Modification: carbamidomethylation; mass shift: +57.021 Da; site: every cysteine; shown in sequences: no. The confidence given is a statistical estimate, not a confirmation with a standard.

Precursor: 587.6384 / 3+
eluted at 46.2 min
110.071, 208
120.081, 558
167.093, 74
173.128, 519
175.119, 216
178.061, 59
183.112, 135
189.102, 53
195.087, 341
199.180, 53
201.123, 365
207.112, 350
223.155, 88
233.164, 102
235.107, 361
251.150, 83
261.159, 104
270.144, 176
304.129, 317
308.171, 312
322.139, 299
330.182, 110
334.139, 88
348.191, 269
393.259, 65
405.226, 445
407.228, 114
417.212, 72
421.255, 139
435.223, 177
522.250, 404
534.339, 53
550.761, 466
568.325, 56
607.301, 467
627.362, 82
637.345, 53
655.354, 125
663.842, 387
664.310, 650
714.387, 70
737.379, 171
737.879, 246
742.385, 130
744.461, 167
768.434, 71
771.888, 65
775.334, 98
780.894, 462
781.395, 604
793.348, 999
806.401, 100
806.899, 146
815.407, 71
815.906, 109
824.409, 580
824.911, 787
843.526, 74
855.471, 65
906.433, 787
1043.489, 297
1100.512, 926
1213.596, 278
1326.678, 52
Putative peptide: ISSFLLGHIEGSDMVR
Estimated confidence: 99%
Matched intensity: 91% | Bonds covered: 12 of 15 | Protein: Protein O-mannose kinase (POMK, Q9H5K3) | Residues: 288-303 | Observed mass: 1759.893 Da | Order not fixed by the main ion series: G11-D13, M14-V15
Labelled peaks: 110.071 H immonium, 120.081 F immonium, 167.093 GH-CO internal, 173.128 a2, 175.119 y1, 183.112 b2-H2O, 195.087 GH internal, 201.123 b2, 207.112 SF-CO internal, 223.155 HI-CO internal, 233.164 FL-CO internal, 235.107 SF internal, 251.150 HI internal, 261.159 FL internal, 270.144 b3-H2O, 304.129 SSF-H2O internal, 308.171 LGH internal, 322.139 SSF internal, 330.182 SFL-H2O internal, 348.191 SFL internal, 405.226 y3, 407.228 a4, 417.212 b4-H2O, 421.255 LLGH internal, 435.223 b4, 522.250 y9++, 550.761 y10++, 607.301 y11++, 663.842 y12++, 664.310 y6, 737.379 y13++, 737.879 y13++ 13C, 771.888 y14-H2O++, 775.334 y7-H2O, 780.894 y14++, 781.395 y14++ 13C, 793.348 y7, 815.407 y15-H2O++, 815.906 y15-H2O++ 13C, 824.409 y15++, 824.911 y15++ 13C, 855.471 b8, 906.433 y8, 1043.489 y9, 1100.512 y10, 1213.596 y11, 1326.678 y12

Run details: The sample was sourced from Homo sapiens. The peptide ions were fragmented by HCD.